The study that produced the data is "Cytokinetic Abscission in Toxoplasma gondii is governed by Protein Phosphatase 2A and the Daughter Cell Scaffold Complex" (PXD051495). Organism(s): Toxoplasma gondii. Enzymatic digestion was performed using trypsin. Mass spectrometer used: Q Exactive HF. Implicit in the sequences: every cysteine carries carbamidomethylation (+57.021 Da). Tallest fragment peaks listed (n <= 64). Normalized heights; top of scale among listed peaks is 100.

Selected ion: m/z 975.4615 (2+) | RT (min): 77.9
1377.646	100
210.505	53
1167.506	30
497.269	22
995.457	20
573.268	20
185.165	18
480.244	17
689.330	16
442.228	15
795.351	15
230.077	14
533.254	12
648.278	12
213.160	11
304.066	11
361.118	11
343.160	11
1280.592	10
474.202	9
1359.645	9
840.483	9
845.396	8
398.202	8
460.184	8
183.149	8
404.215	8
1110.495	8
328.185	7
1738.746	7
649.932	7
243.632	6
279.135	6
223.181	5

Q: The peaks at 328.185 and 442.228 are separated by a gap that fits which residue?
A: They sit 114.043 apart, and that matches asparagine (N) (residue mass 114.043).

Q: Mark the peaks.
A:
- y4, 404.215
- y5 +E, 533.254
- y6 +D, 648.278
- y7 +F, 795.351
- y9 +SL, 995.457
- y10 +D, 1110.495
- y11 +G, 1167.506
- y12 +I, 1280.592
- y13 +P, 1377.646
- y13++, 689.330
- b2 +VL, 213.160
- b3 +D, 328.185
- b4 +N, 442.228
- b5 +M, 573.268
- y13-H2O, 1359.645
- a2, 185.165
- int. DN, 230.077
- int. LDN, 343.160
- int. DNM, 361.118
- int. LDNM, 474.202

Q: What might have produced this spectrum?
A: {"VLDNMPIGDSLFDEEGAK": "very high"}